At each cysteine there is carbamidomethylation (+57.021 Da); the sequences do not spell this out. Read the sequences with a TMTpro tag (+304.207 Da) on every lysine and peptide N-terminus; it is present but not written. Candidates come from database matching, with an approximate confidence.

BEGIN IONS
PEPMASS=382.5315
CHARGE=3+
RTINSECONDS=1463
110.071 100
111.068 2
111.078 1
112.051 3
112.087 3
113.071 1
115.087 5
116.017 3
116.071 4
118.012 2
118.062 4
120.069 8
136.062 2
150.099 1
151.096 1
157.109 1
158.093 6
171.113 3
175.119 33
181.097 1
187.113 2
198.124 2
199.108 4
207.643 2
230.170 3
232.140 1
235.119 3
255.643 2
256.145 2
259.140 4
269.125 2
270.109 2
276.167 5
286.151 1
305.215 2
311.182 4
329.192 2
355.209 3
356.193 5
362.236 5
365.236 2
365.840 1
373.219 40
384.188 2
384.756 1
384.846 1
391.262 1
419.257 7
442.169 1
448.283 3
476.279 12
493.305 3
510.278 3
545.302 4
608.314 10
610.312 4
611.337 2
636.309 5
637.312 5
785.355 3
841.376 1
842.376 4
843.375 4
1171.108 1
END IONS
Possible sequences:
  GGGCHPTR	99%
Modifications: only the fixed ones; Formula: C40[13C]7H77N15[15N]2O14S; Error: -0.5 ppm; Share of listed intensity explained: 73%; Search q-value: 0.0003; From protein: Armadillo repeat-containing X-linked protein 1 (ARMCX1, Q9P291); Measured neutral mass: 1144.573 Da
Assignments: y1 = 175.119, y2 = 276.167, y3 = 373.219, y3^2 = 187.113, y4 = 510.278, y4^2 = 255.643, b1 = 362.236, b2 = 419.257, b3 = 476.279, b4 = 636.309, y1-18 = 157.109, y1-17 = 158.093, y2-17 = 259.140, y3-18 = 355.209, y3-17 = 356.193, a2 = 391.262, a3 = 448.283, a4 = 608.314, int. PT-28 = 171.113, int. PT-18 = 181.097, int. PT = 199.108, int. HP = 235.119, imm. H = 110.071, imm. R-17 = 112.087, tag ion = 305.215

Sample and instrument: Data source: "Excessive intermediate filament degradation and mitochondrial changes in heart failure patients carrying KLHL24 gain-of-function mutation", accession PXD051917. The specimen is from Homo sapiens. Cleaved with trypsin. Spectra from Orbitrap Exploris 480, fragmentation method HCD.